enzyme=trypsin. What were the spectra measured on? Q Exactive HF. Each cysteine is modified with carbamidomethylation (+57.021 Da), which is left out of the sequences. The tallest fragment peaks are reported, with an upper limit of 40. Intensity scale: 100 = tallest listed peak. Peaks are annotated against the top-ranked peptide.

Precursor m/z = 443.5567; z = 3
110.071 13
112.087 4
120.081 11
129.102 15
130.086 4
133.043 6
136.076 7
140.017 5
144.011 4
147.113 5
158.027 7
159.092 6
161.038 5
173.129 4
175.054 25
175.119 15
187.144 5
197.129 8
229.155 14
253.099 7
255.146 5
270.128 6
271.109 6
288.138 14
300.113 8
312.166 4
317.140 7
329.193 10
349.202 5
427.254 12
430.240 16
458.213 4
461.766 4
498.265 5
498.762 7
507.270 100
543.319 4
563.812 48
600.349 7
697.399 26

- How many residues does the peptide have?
  11 residues in total.

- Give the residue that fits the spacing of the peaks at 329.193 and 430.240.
  It works out to 101.047, which fits threonine (T) (residue mass 101.048).

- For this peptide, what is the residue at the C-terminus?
  The residue is arginine (R).

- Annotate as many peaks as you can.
  175.119 = y(1) +R, 329.193 = y(3) +GP, 430.240 = y(4) +T, 600.349 = y(6) +GL, 697.399 = y(7) +P, 349.202 = y(7)++, 427.254 = y(8)++ +R, 507.270 = y(9)++ +C, 563.812 = y(10)++ +L, 255.146 = y(2)-NH3, 312.166 = y(3)-NH3, 498.265 = y(9)-H2O++, 175.054 = a(1), 288.138 = a(2), 317.140 = int CR, 112.087 = R-NH3 immonium, 133.043 = C(cam) immonium

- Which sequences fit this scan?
  [Acetyl]-CLCRPGLTGPR
Confidence in the match: high, 90%
Other contenders: -

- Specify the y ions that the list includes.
  y1, y3, y4, y6, y7, y8, y9 and y10.

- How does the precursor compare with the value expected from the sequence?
  Theoretical m/z = 443.5569, thus error = -0.5 ppm.

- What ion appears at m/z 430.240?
  The peak at m/z 430.240 belongs to y(4), i.e. the last 4 residues (TGPR), charge 1+.

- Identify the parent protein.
  Laminin subunit beta-3 (LAMB3, Q13751), residues 553 to 563.